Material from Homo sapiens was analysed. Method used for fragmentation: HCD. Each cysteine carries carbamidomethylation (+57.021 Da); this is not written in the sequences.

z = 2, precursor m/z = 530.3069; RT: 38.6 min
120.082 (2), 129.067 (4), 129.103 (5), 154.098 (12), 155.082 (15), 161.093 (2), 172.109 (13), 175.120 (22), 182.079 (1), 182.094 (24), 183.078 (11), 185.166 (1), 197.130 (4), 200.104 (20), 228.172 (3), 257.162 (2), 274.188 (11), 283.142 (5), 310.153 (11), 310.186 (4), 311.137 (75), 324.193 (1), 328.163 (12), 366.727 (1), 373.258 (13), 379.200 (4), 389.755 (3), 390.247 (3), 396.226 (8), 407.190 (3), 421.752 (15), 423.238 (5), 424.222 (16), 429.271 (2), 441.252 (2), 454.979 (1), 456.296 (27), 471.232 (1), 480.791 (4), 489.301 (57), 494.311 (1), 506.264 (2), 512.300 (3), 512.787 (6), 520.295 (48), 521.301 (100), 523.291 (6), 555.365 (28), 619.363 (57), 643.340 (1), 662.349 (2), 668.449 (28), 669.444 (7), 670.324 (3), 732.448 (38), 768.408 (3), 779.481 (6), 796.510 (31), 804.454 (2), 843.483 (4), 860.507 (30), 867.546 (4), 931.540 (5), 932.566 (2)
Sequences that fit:
- QAQLVM(ox)VVR (firm)
Monoisotopic mass: 1058.5907 Da
Error: +8.1 ppm
Order not fixed by the main ion series: none
Fragment ions:
| m/z | ion |
|---|---|
| 175.120 | y1 |
| 274.188 | y2 |
| 373.258 | y3 |
| 520.295 | y4 |
| 619.363 | y5 |
| 310.186 | y5^2 |
| 732.448 | y6 |
| 366.727 | y6^2 |
| 860.507 | y7 |
| 931.540 | y8 |
| 200.104 | b2 |
| 328.163 | b3 |
| 441.252 | b4 |
| 257.162 | y2-NH3 |
| 456.296 | y4-CH4SO |
| 555.365 | y5-CH4SO |
| 668.449 | y6-CH4SO |
| 796.510 | y7-CH4SO |
| 843.483 | y7-NH3 |
| 867.546 | y8-CH4SO |
| 182.094 | b2-H2O |
| 183.078 | b2-NH3 |
| 310.153 | b3-H2O |
| 311.137 | b3-NH3 |
| 423.238 | b4-H2O |
| 424.222 | b4-NH3 |
| 523.291 | b5-NH3 |
| 670.324 | b6-NH3 |
| 768.408 | b7-H2O |
| 172.109 | a2 |
| 521.301 | prec-H2O^2 |